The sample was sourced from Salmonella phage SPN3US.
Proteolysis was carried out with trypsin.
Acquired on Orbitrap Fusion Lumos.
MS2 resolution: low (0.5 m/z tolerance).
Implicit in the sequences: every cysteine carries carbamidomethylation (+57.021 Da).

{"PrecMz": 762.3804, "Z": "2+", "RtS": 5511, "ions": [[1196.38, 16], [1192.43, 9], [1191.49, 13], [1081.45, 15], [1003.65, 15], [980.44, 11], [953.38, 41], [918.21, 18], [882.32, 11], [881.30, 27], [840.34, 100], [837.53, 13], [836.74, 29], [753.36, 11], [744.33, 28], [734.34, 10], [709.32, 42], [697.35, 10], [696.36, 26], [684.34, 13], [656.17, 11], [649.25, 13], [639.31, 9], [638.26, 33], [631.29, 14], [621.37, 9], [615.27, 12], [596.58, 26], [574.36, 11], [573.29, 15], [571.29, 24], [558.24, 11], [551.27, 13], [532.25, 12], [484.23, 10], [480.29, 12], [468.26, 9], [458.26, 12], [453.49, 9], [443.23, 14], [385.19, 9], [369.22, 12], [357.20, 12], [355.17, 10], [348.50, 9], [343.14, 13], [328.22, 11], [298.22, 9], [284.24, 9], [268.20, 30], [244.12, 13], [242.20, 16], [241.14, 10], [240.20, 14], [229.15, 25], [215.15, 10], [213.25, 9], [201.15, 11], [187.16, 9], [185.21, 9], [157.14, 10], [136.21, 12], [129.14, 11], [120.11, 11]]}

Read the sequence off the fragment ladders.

Charge 2+ and m/z 762.3804 put the neutral mass of the precursor at 1522.746 Da.

Here is the y series, read from the C-terminus and starting from water plus a proton (19.018):
y 480.29: +461.27 = unidentified residues
y 551.27: +70.98 = A
y 638.26: +86.99 = S
y 709.32: +71.06 = A
y 840.34: +131.02 = M
y 953.38: +113.04 = L/I
y 1081.45: +128.07 = K/Q
y 1196.38: +114.93 = D
What remains between the final y ion and the whole peptide (MH+)? 327.37 = unidentified residues

b series, reading in from the N-terminus, initial value a proton (1.007):
b2 229.15: +228.14 = a gap (could be D + L/I, or E + V, or M + P, or N + N, in either order)
b3 328.22: +99.07 = V
b4 443.23: +115.01 = D
b5 571.29: +128.06 = K/Q
b6 684.34: +113.05 = L/I
b 1191.49: +507.15 = unidentified residues
The gap from the last b ion to the whole peptide (MH+, less water) is 314.25, which corresponds to a gap (could be K/Q + W, in either order)

Across the two ladders, b 1191.49 to the complement of y 480.29: 147.02 = F

Result: [228.14 Da]VD(K/Q)LMASAF[314.25 Da], incomplete where a mass is shown. L = Leu or Ile.

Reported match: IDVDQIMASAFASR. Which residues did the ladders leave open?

ID weighs 228.111, for the gap of 228.14.
ASR weighs 314.170, for the gap of 314.25.
Whole peptide: calculated 1522.745 Da, measured 1522.746.

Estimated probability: 99%
Labelled peaks: F immonium (120.11), y1-H2O (157.14), a2 (201.15), b2 (229.15), y2-H2O (244.12), b3 (328.22), y7^2 (355.17), b4 (443.23), y4 (480.29), y5 (551.27), b5 (571.29), y6 (638.26), y6+i (639.31), b6 (684.34), y7 (709.32), precursor-H2O^2 (753.36), y8 (840.34), y9 (953.38), y10 (1081.45), b11 (1191.49), b11+i (1192.43), y11 (1196.38)